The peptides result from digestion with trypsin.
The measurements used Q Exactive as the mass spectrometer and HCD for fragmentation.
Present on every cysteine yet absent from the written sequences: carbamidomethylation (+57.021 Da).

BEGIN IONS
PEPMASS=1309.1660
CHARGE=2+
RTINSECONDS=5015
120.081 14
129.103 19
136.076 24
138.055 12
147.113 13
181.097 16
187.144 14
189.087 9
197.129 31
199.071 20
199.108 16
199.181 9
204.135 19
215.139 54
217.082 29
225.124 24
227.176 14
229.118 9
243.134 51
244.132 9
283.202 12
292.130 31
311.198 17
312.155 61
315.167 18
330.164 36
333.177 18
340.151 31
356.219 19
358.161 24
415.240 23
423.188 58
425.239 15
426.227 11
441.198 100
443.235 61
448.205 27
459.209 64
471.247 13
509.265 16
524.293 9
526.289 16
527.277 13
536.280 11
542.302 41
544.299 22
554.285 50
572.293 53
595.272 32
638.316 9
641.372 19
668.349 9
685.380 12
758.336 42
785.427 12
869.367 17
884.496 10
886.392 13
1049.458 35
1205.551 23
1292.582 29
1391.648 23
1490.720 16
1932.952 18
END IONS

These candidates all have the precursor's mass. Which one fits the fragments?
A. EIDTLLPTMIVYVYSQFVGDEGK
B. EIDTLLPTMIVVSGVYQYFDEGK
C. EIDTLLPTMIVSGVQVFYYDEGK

B, namely EIDTLLPTMIVVSGVYQYFDEGK.

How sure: 99%
Peak labels:
- 120.081: imm(F)
- 129.103: y1-H2O
- 136.076: imm(Y)
- 147.113: y1
- 181.097: int. PT-H2O
- 189.087: int. DT-CO
- 199.071: int. DT-H2O
- 199.108: int. PT
- 199.181: int. LL-CO
- 204.135: y2
- 215.139: a2
- 217.082: int. DT
- 225.124: b2-H2O
- 227.176: int. LL
- 229.118: int. ID
- 243.134: b2
- 292.130: int. YQ
- 315.167: y3-H2O
- 330.164: a3
- 333.177: y3
- 340.151: b3-H2O
- 358.161: b3
- 441.198: b4-H2O
- 443.235: int. LPTM
- 448.205: y4
- 459.209: b4
- 542.302: int. PTMIV
- 544.299: a5
- 554.285: b5-H2O
- 572.293: b5
- 595.272: y5
- 641.372: int. PTMIVV
- 685.380: b6
- 758.336: y6
- 869.367: y7-NH3
- 886.392: y7
- 1049.458: y8
- 1205.551: y10
- 1292.582: y11
- 1391.648: y12
- 1490.720: y13
- 1932.952: y17